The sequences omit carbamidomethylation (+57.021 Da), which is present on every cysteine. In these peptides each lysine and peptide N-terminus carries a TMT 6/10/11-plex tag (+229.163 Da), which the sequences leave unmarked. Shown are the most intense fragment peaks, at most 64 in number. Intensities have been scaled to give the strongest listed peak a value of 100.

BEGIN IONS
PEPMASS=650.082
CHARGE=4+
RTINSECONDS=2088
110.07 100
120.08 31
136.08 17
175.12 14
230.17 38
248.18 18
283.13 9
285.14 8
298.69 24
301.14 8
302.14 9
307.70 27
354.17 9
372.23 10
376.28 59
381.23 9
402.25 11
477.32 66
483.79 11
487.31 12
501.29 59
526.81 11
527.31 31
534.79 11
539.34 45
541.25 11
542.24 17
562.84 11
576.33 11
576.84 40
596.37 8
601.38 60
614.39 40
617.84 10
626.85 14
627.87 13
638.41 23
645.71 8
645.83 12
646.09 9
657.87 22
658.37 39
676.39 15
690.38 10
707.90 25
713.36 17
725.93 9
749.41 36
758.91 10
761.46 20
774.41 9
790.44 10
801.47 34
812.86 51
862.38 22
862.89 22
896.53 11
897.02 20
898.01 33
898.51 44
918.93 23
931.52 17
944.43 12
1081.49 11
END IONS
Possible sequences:
#1 GVDPDCAHHYQDVLFHTK: near certain, 99%
Mods: only the fixed ones
Calculated monoisotopic mass: 2596.2898 Da
Share of listed intensity explained: 50%
Backbone bonds with an ion: 11 of 17
Precursor neutral mass: 2596.299 Da
Stretches of unproven order: G1-D3, P4-D5, C6-A7, Y10-D12
Marked peaks:
mz,ion
376.28,y1
477.32,y2
614.39,y3
307.70,y3(2+)
761.46,y4
381.23,y4(2+)
487.31,y6(2+)
690.38,y9(2+)
758.91,y10(2+)
501.29,b3
713.36,b5
944.43,b7
1081.49,b8
541.25,b8(2+)
812.86,b12(2+)
542.24,b12(3+)
862.38,b13(2+)
918.93,b14(2+)
596.37,y3-H2O
298.69,y3-H2O(2+)
372.23,y4-H2O(2+)
645.83,parent-NH3(4+)
285.14,int. FH
110.07,imm H
120.08,imm F
136.08,imm Y
230.17,cleaved tag
646.09,parent-NH3(4+) iso1

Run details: Sample: Rattus norvegicus. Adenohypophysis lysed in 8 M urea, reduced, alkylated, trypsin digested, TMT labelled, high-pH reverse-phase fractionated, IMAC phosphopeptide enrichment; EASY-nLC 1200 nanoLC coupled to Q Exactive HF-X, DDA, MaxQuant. Conditions of this sample: material: adenohypophysis; multiplexed conditions: negative control and GnRH (gonadorelin) treated. The peptides come from proteins digested with trypsin. Peptide fragmentation: HCD.